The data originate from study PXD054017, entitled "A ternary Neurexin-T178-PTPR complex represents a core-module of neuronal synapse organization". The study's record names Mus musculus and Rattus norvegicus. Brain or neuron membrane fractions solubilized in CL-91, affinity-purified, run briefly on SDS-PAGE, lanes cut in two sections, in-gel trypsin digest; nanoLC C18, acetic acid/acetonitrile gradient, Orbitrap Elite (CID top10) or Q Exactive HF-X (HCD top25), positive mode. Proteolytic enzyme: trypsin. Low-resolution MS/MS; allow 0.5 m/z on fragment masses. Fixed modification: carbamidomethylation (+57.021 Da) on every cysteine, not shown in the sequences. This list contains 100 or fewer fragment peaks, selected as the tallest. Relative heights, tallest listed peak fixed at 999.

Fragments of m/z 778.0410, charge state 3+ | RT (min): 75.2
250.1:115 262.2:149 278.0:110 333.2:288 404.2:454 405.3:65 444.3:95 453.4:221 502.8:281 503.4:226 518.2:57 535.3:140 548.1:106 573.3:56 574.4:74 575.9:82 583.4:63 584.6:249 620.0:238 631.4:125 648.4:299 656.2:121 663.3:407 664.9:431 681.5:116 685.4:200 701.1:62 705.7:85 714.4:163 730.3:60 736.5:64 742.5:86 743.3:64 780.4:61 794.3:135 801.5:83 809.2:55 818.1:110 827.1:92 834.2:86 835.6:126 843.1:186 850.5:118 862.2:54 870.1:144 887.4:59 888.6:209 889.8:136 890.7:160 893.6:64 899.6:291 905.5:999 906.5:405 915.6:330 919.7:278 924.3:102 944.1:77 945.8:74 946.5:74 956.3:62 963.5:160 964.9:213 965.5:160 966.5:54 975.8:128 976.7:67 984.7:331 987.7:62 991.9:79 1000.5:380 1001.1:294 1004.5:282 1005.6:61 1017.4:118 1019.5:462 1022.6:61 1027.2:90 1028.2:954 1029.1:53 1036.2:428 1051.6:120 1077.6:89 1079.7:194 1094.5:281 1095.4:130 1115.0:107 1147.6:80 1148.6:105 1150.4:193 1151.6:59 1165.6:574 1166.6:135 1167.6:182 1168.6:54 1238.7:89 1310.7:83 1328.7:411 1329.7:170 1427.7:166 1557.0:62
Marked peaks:
| m/z | ion |
|---|---|
| 262.2 | y2 |
| 333.2 | y3 |
| 404.2 | y4 |
| 503.4 | y5 |
| 663.3 | y6 |
| 905.5 | y8 |
| 453.4 | y8^2+ |
| 1004.5 | y9 |
| 502.8 | y9^2+ |
| 1167.6 | y10 |
| 584.6 | y10^2+ |
| 1238.7 | y11 |
| 620.0 | y11^2+ |
| 685.4 | y12^2+ |
| 843.1 | y15^2+ |
| 899.6 | y16^2+ |
| 984.7 | y18^2+ |
| 1028.2 | y19^2+ |
| 278.0 | b2 |
| 535.3 | b5 |
| 648.4 | b6 |
| 850.5 | b8 |
| 963.5 | b9 |
| 1094.5 | b10 |
| 548.1 | b10^2+ |
| 1165.6 | b11 |
| 583.4 | b11^2+ |
| 1328.7 | b12 |
| 664.9 | b12^2+ |
| 1427.7 | b13 |
| 714.4 | b13^2+ |
| 835.6 | b15^2+ |
| 915.6 | b16^2+ |
| 964.9 | b17^2+ |
| 1000.5 | b18^2+ |
| 1036.2 | b19^2+ |
| 1079.7 | b20^2+ |
| 887.4 | y8-H2O |
| 518.2 | b5-NH3 |
| 946.5 | b9-NH3 |
| 1147.6 | b11-H2O |
| 574.4 | b11-H2O^2+ |
| 250.1 | a2 |
| 405.3 | y4 13C |
| 906.5 | y8 13C |
| 1005.6 | y9 13C |
| 1095.4 | b10 13C |
| 1166.6 | b11 13C |
| 1168.6 | y10 13C |
| 1329.7 | b12 13C |
Call: NYSGLIDSLMAYVQNCVAASR [0.99]
Chemical formula: C99H158N28O33S2
Matched intensity: 69%
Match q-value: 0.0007
Measured neutral mass: 2331.101 Da